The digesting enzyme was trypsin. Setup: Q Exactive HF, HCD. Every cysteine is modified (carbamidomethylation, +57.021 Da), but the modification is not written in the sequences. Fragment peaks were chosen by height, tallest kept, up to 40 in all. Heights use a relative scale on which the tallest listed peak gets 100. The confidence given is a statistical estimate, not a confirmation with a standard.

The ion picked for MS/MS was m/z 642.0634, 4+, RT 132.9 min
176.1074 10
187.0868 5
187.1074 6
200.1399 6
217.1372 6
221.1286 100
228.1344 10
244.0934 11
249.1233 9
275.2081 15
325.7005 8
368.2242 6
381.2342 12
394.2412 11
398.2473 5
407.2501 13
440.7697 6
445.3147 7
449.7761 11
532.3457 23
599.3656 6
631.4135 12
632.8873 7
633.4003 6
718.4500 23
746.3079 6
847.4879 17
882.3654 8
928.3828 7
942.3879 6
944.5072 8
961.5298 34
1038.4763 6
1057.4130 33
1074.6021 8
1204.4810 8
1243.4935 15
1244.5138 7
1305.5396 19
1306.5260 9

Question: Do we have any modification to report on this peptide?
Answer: Negative.

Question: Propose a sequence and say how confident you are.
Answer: TFDDQSRYYEWLNESVSGIKK
Conf.: 0.99

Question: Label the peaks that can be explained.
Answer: y2 at 275.2081, y4 at 445.3147, y5 at 532.3457, y6 at 631.4135, y7 at 718.4500, y8 at 847.4879, y9 at 961.5298, b2 at 249.1233, b10 at 1305.5396, b11++ at 746.3079, y9-NH3 at 944.5072, a2 at 221.1286, int SV at 187.1074, int LN-CO at 200.1399, int LN at 228.1344, int DQ at 244.0934

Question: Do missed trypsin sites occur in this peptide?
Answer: The sequence shows 2: after R7 and K20.